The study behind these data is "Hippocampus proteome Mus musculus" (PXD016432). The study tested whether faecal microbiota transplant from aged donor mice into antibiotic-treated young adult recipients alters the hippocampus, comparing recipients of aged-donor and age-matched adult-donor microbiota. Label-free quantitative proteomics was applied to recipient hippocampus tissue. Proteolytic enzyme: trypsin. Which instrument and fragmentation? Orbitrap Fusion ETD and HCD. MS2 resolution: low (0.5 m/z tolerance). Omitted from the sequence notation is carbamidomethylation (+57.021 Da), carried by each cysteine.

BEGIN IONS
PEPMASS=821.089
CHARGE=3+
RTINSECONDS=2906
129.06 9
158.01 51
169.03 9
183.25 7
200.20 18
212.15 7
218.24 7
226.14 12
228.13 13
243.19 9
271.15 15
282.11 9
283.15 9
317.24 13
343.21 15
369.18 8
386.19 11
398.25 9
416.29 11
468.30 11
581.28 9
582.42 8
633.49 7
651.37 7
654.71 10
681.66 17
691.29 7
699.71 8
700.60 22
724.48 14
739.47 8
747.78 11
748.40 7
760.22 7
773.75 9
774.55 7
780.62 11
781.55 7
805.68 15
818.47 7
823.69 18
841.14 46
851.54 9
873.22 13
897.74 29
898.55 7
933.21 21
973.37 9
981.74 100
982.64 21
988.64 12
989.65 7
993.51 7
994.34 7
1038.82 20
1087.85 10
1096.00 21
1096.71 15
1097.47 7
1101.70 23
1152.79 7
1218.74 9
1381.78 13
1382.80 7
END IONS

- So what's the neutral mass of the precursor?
  2460.245 Da, i.e. (m/z − 1.00728) × 3.

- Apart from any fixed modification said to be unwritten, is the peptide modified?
  Yes, list carbamylation on the N-terminus.

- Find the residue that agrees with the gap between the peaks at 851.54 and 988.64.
  The match is histidine (H): gap 137.10, residue mass 137.06.

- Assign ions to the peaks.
  981.74 [y18^2], 158.01 [b1], 841.14 [y15^2], 897.74 [y16^2], 933.21 [y17^2], 1096.00 [y20^2], 1038.82 [y19^2], 200.20 [y2-H2O], 805.68 [y14^2], 271.15 [b2], 317.24 [y3], 1381.78 [y12], 988.64 [y9], 386.19 [b3], 747.78 [y13^2], 780.62 [y7], 416.29 [y4], 654.71 [y18^3], 851.54 [y8], 1218.74 [y11], 243.19 [a2], 398.25 [y4-H2O], 129.06 [y1-H2O], 369.18 [b3-NH3], 1382.80 [y12 M+1], 651.37 [b6-NH3], 218.24 [y2], 691.29 [y12^2], 1152.79 [y21^2], 989.65 [y9 M+1]

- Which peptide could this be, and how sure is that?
  (carb)-NIDNPAIADIYTEHAHQVVVAK
Chance of being right: 85%
Lower-ranked matches: none of these - 15%

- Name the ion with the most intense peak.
  Peak m/z 981.74 -> y18^2: the last 18 residues (PAIADIYTEHAHQVVVAK), charge 2+.